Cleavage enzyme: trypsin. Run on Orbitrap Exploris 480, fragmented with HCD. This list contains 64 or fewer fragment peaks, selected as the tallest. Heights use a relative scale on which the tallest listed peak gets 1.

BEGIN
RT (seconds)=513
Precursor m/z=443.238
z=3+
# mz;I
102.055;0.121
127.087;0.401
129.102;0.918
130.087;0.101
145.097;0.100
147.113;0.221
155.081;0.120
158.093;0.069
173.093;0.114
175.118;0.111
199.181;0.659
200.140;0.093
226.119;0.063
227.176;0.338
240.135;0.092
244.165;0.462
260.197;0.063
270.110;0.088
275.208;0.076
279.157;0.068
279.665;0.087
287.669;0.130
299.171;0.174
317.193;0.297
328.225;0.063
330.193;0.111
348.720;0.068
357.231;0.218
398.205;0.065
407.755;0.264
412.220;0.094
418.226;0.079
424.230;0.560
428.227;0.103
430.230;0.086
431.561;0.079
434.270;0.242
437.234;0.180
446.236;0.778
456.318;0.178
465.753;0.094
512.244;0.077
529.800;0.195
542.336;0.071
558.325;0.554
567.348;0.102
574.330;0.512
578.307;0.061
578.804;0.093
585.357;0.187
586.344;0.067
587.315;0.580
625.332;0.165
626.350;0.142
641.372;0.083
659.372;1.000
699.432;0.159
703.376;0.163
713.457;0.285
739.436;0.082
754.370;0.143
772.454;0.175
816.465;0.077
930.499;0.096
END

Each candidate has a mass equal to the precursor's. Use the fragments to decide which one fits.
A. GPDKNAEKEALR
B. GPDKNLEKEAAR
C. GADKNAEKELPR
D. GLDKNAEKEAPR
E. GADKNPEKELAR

B.

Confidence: near certain, 99%
Assignments: E immonium (102.055), a2 (127.087), b2 (155.081), y1-NH3 (158.093), y1 (175.118), b3 (270.110), y5-NH3²⁺ (279.157), y5²⁺ (287.669), y3 (317.193), b4 (398.205), y11³⁺ (424.230), y4-H2O (428.227), prec-H2O³⁺ (437.234), y4 (446.236), y8²⁺ (465.753), b5 (512.244), y9²⁺ (529.800), y5 (574.330), y10-H2O²⁺ (578.307), y10-NH3²⁺ (578.804), y10²⁺ (587.315), b6 (625.332), y6 (703.376), b7 (754.370), y7 (816.465), y8 (930.499)
Looks chimeric with: ATKEPVIK [z=2] - y1 (147.113), b2 (173.093), y2 (260.197), b4 (430.230), y4 (456.318), y5 (585.357), b6 (626.350), y6 (713.457), b7 (739.436)